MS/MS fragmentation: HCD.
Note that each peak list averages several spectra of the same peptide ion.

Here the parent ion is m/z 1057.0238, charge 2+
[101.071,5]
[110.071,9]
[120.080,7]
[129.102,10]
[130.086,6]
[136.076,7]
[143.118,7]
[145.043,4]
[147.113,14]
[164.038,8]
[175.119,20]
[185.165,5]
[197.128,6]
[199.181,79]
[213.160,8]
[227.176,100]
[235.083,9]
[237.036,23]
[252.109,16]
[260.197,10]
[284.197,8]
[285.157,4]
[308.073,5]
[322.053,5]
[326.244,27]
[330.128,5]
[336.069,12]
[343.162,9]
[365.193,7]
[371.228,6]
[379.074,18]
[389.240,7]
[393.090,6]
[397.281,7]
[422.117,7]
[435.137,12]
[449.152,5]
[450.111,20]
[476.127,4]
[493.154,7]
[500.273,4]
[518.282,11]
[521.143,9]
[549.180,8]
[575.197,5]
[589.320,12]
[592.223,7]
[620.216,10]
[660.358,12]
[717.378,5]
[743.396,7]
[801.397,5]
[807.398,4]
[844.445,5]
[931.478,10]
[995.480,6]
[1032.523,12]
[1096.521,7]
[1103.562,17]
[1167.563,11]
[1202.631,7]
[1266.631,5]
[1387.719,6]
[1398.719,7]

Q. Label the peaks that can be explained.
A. 129.102 = y1-H2O, 130.086 = y1-NH3, 147.113 = y1, 185.165 = internal IV-CO, 199.181 = a2, 213.160 = internal IV, 227.176 = b2, 260.197 = y2, 284.197 = internal IVA, 285.157 = internal GGAV, 326.244 = b3, 330.128 = internal AEE, 371.228 = y3-H2O, 389.240 = y3, 397.281 = b4, 500.273 = y4-H2O, 518.282 = y4, 589.320 = y5, 660.358 = y6, 743.396 = y7-CH4SO, 807.398 = y7, 844.445 = y8-CH4SO, 931.478 = y9-CH4SO, 995.480 = y9, 1032.523 = y10-CH4SO, 1096.521 = y10, 1103.562 = y11-CH4SO, 1167.563 = y11, 1202.631 = y12-CH4SO, 1266.631 = y12, 1387.719 = y15-CH4SO

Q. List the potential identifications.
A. IIVAC[Hex]GGAVATSTM[Oxidation]AAEEIK
Posterior probability: 0.99

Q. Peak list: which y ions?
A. y1, y2, y3, y4, y5, y6, y7, y9, y10, y11 and y12.

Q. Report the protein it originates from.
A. PTS system galactitol-specific EIIB component (gatB, P37188), residues 5 to 24.

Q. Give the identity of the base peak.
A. m/z 227.176 is b2: the first 2 residues (II), charge 1+.